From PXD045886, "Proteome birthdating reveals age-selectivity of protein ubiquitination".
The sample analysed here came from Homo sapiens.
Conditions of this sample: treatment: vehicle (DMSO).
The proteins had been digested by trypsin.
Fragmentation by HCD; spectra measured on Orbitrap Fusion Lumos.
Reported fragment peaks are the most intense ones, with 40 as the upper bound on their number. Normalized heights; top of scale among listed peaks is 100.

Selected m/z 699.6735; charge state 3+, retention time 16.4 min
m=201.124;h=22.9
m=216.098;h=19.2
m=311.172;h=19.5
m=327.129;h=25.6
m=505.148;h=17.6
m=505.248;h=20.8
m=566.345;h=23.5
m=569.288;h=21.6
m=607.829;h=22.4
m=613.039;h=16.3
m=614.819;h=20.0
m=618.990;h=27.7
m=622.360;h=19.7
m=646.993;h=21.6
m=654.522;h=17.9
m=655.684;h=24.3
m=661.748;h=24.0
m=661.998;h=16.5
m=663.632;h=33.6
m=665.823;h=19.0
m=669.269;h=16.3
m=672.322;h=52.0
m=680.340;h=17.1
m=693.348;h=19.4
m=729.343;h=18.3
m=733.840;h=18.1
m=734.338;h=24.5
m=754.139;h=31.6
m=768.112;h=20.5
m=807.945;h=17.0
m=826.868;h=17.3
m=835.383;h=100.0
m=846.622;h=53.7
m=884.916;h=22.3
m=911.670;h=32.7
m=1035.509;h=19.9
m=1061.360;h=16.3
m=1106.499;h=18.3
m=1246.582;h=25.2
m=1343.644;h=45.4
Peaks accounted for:
201.12,b2
311.17,b3-H2O
327.13,int PDN
672.32,y9++
729.34,y10++
826.87,y12-NH3++
835.38,y12++
884.92,y13++
1246.58,y8
1343.64,y9
First choice: LSQVPDNPPDYQK[GG]YYR (90%)
Calculated mass: 2095.9963 Da
Matched intensity: 34%
Bonds covered: 6 of 15
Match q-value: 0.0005
From protein: Lanosterol synthase (LSS, P48449)
Location: 420-435
Species: Homo sapiens